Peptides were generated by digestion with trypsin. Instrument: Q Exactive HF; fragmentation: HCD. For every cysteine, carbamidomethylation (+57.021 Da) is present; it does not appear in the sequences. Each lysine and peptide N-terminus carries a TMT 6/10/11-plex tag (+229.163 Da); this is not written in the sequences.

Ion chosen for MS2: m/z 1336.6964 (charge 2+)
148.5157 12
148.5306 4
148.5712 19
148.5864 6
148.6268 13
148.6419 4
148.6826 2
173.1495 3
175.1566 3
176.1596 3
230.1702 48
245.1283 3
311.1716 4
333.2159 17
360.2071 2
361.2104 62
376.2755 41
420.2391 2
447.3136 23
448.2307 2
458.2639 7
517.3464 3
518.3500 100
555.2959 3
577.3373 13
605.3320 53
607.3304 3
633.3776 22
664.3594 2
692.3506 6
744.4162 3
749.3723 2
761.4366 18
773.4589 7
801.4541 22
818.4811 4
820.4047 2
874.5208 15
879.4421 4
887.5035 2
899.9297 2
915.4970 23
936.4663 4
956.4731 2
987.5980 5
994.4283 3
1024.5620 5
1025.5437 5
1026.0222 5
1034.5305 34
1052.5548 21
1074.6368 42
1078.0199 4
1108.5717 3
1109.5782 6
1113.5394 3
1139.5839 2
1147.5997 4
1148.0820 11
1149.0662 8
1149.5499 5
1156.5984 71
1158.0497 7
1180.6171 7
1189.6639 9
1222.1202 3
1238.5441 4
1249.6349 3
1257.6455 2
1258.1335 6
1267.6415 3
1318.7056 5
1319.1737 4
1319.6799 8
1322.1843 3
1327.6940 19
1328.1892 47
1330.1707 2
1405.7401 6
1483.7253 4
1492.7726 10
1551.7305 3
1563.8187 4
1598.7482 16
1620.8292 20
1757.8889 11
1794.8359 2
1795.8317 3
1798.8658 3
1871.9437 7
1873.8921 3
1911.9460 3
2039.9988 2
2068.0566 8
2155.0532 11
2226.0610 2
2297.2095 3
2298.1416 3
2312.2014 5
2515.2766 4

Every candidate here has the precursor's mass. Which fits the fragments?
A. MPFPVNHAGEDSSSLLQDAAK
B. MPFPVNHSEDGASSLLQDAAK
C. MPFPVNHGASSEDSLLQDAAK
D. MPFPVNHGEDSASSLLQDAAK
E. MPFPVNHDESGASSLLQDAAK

The answer is C. Compare the matched b and y ions: 36 for A, 35 for B, 42 for C, 36 for D and 34 for E.

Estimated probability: 99%
Peak labels: 376.28 [y1], 447.31 [y2], 518.35 [y3], 633.38 [y4], 761.44 [y5], 874.52 [y6], 987.60 [y7], 1074.64 [y8], 1189.66 [y9], 1318.71 [y10], 1405.74 [y11], 1492.77 [y12], 1563.82 [y13], 1620.83 [y14], 1757.89 [y15], 879.44 [y15++], 1871.94 [y16], 936.47 [y16++], 2068.06 [y18], 1034.53 [y18++], 1156.60 [y20++], 361.21 [b1], 458.26 [b2], 605.33 [b3], 801.45 [b5], 915.50 [b6], 1052.55 [b7], 1109.58 [b8], 1180.62 [b9], 1267.64 [b10], 1483.73 [b12], 1598.75 [b13], 1798.87 [b15], 899.93 [b15++], 1911.95 [b16], 956.47 [b16++], 2040.00 [b17], 2155.05 [b18], 1078.02 [b18++], 2226.06 [b19], 1113.54 [b19++], 1149.07 [b20++], 744.42 [y5-NH3], 1026.02 [y18-NH3++], 1148.08 [y20-NH3++], 1249.63 [b10-H2O], 333.22 [a1], 577.34 [a3], 773.46 [a5], 887.50 [a6], 1024.56 [a7], 1327.69 [parent-H2O++], 1328.19 [parent-NH3++], 245.13 [internal-PF], 311.17 [internal-PVN], 448.23 [internal-PVNH], 555.30 [internal-PFPVN], 692.35 [internal-PFPVNH], 230.17 [whole tag]